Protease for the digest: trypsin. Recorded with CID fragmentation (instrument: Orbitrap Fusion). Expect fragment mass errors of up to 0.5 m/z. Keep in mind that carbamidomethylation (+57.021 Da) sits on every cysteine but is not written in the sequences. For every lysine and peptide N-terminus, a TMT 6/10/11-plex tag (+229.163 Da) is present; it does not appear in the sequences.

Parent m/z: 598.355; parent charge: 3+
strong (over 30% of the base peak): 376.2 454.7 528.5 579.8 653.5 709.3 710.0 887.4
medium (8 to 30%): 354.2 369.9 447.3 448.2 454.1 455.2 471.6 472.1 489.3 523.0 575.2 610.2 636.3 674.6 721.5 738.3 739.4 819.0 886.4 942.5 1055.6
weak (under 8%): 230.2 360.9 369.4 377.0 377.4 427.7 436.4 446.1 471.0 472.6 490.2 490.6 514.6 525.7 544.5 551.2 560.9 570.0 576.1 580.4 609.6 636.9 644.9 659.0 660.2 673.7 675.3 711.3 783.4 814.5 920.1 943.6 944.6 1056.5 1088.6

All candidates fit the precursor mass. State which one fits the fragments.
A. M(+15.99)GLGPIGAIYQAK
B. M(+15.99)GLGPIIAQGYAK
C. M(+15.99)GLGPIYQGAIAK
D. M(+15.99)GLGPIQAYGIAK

A - M(+15.99)GLGPIGAIYQAK.

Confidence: probable, 95%
Matched peaks:
y4 2+	369.9
y1	376.2
b7 2+	436.4
y2	447.3
b8 2+	471.6
b9 2+	528.5
y3	575.2
b10 2+	610.2
b12 2+ or y12 2+	709.3
y4	738.3
b6	814.5
b8	942.5
b8 iso1	943.6
b9	1055.6
b9 iso1	1056.5